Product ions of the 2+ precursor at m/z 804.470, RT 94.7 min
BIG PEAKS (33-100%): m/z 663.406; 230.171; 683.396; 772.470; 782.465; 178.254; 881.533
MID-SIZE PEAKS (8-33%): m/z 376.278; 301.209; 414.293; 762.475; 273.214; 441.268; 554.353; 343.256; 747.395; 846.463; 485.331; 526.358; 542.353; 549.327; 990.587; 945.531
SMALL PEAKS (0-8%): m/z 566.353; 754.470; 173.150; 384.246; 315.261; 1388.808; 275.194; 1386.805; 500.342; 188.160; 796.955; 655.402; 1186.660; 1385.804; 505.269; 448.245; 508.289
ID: [TMT6plex]-AM[Oxidation]GIEVVPW[Trp->Kynurenin]K[TMT6plex] (90%)
Mods: a TMT 6/10/11-plex tag on the N-terminus, oxidation on M2, oxidation to kynurenine on W9 and a TMT 6/10/11-plex tag on K10; Share of listed intensity explained: 76%; Backbone bonds with an ion: 9 of 9; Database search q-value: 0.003; Protein match: Thioredoxin-disulfide reductase (Dhaf_2475, B8FU89); Residues: 78-87; Species: Desulfitobacterium hafniense; Precursor neutral mass: 1606.925 Da
Annotation:
230.171  whole tag
273.214  a1
301.209  b1
376.278  y1
384.246  b2-CH4SO
441.268  b3-CH4SO
448.245  b2
505.269  b3
549.327  y2-NH3
554.353  b4-CH4SO
566.353  y2
663.406  y3
683.396  b5-CH4SO
747.395  b5
762.475  y4
772.470  parent-CH4SO^2
782.465  b6-CH4SO
846.463  b6
881.533  b7-CH4SO
945.531  b7
990.587  y6

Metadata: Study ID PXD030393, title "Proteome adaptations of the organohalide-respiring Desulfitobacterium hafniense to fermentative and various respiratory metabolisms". Sample from Desulfitobacterium hafniense DCB-2. Recorded for this sample: strain: DCB-2; material: cells; extract: OFF-Gel peptide fraction; fraction: 07. The digesting enzyme was trypsin. Fragmentation was carried out by HCD, with Orbitrap Fusion Lumos as the instrument.